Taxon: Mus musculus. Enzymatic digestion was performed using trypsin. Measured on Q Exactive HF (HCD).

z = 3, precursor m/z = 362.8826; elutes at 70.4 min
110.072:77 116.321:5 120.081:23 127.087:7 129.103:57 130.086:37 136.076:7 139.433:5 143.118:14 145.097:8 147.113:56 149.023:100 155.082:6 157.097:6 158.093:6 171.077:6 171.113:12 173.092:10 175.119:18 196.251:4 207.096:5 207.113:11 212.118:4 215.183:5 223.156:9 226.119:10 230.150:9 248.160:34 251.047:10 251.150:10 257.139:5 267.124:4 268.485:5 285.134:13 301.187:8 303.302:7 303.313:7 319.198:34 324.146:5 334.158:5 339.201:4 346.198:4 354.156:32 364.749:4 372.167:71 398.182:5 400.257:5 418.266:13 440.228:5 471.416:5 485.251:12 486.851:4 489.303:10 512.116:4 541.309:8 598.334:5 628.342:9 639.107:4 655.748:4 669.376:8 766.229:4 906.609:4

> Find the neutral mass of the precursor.
1085.626 Da, from (m/z − 1.00728) × 3.

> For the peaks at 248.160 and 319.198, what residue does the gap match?
Gap 71.038: alanine (A), residue mass 71.037.

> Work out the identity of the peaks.
147.113: y1 +K
248.160: y2 +T
319.198: y3 +A
418.266: y4 +V
489.303: y5 +A
372.167: b3 +SFH
485.251: b4 +I
598.334: b5 +L
669.376: b6 +A
129.103: y1-H2O
130.086: y1-NH3
230.150: y2-H2O
301.187: y3-H2O
400.257: y4-H2O
354.156: b3-H2O
207.113: a2
143.118: AV-CO internal
145.097: AT-CO internal
155.082: AT-H2O internal
171.113: AV internal
173.092: AT internal
223.156: HI-CO internal
251.150: HI internal
257.139: FH-CO internal
285.134: FH internal
110.072: Imm-H
120.081: Imm-F

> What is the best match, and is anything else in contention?
SFHILAVATK [secure]

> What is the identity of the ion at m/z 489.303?
m/z 489.303 represents y5, namely the last 5 residues (AVATK), charge 1+.

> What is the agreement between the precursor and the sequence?
By calculation the m/z is 362.8817, which means an error of +2.4 ppm.

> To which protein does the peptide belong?
Nucleoporin SEH1 (Seh1l, Q8R2U0), residues 234 to 243.